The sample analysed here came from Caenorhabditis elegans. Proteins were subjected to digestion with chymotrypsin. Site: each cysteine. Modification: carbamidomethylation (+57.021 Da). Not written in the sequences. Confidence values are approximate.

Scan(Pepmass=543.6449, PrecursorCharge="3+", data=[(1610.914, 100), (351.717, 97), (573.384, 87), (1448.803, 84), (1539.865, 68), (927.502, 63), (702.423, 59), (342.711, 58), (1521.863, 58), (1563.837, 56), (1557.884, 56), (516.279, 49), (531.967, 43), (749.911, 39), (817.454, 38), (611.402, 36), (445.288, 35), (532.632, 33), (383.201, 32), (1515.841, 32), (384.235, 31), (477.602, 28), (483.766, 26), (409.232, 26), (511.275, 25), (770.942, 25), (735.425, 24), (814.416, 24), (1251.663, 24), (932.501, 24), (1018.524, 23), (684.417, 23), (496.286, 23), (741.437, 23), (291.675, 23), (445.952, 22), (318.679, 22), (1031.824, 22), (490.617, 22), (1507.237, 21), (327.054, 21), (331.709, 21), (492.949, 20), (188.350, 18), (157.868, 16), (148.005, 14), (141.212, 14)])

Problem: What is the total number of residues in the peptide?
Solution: Residue count: 14.

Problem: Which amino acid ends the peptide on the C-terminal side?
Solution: Alanine, symbol A.

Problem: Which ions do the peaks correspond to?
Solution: 351.72 is y6++, 573.38 is y5, 1539.87 is b13, 927.50 is b8, 702.42 is y6, 342.71 is y6-H2O++, 1521.86 is b13-H2O, 749.91 is y13-NH3++, 817.45 is y7, 611.40 is b5, 445.29 is y4, 1515.84 is y13, 384.24 is b3, 409.23 is y7++, 1018.52 is y9, 684.42 is y6-H2O

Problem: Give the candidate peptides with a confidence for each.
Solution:
1) LNRVKSNDEKRKAA, probability 99%